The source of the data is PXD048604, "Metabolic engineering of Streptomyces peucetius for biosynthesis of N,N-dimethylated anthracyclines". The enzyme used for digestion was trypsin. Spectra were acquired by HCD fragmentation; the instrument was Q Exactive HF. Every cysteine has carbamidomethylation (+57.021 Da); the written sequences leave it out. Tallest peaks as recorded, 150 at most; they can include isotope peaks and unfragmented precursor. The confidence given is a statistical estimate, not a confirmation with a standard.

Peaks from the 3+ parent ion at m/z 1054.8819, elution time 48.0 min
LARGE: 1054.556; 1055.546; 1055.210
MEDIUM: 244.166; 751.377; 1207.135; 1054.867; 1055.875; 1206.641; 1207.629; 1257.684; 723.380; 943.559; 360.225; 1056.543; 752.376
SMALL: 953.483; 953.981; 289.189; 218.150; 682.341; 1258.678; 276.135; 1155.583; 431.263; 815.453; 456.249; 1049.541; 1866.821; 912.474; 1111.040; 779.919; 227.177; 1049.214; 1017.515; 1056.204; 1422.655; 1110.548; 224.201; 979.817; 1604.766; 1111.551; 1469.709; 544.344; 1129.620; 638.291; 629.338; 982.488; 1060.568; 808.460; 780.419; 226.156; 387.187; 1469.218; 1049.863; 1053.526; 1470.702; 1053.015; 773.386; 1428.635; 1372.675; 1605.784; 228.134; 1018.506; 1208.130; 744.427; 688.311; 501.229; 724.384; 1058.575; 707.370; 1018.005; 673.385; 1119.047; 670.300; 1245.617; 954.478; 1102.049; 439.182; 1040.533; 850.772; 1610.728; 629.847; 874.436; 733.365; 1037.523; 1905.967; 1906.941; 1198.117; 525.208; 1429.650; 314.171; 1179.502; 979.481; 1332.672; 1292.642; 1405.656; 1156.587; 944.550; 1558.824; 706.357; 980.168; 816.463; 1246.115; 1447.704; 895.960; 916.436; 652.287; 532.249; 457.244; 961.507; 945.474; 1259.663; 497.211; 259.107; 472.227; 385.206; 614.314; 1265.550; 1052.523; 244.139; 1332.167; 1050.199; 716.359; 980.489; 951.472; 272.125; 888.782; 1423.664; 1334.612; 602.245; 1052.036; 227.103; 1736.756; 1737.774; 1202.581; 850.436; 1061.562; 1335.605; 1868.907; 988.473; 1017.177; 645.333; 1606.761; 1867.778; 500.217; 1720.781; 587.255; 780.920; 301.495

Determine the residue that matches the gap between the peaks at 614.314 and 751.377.
Observed difference: 137.063. Matching residue: histidine (H). Residue mass: 137.059.

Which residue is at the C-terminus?
The residue is lysine (K).

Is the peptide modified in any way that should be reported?
None.

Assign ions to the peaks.
218.150 is y2 +AK, 289.189 is y3 +A, 360.225 is y4 +A, 431.263 is y5 +A, 544.344 is y6 +L, 673.385 is y7 +E, 744.427 is y8 +A, 815.453 is y9 +A, 943.559 is y10 +K, 1058.575 is y11 +D, 1129.620 is y12 +A, 1257.684 is y14 +GA, 629.338 is y14²⁺, 1604.766 is y17 +TMD, 1052.036 is y21²⁺, 1206.641 is y24²⁺ +PLV, 1332.167 is y26²⁺ +NH, 1017.177 is y30³⁺, 227.177 is b2 +IL, 614.314 is b6, 751.377 is b7 +H, 961.507 is b9 +PL, 1060.568 is b10 +V, 1558.824 is b14, 779.919 is b14²⁺, 895.960 is b16²⁺ +TM, 1905.967 is b17 +D, 953.483 is b17²⁺, 1017.515 is b19²⁺ +GA, 1053.015 is b20²⁺ +A, 1110.548 is b21²⁺ +D, 1245.617 is b24²⁺ +KAA, 979.481 is y20-NH3²⁺, 1198.117 is y24-NH3²⁺, 733.365 is b7-H2O, 723.380 is a7, 1049.214 is p-NH3³⁺, 228.134 is internal VQ, 272.125 is internal AAE, 314.171 is internal AEL, 385.206 is internal AAEL, 387.187 is internal LSDA, 724.384 is a7 isotope, 752.376 is b7 isotope, 780.419 is b14²⁺ isotope, 780.920 is b14²⁺ 2nd isotope, 816.463 is y9 isotope, 953.981 is b17²⁺ isotope, 954.478 is b17²⁺ 2nd isotope, 1049.541 is p-NH3³⁺ isotope, 1207.135 is y24²⁺ isotope, 1207.629 is y24²⁺ 2nd isotope, 1208.130 is y24²⁺ 3rd isotope, 1246.115 is b24²⁺ isotope, 1258.678 is y14 isotope, 1332.672 is y26²⁺ isotope

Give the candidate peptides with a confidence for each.
1) ILSDANHPLVQRVDTMDGAADKAAELAAAAK (secure)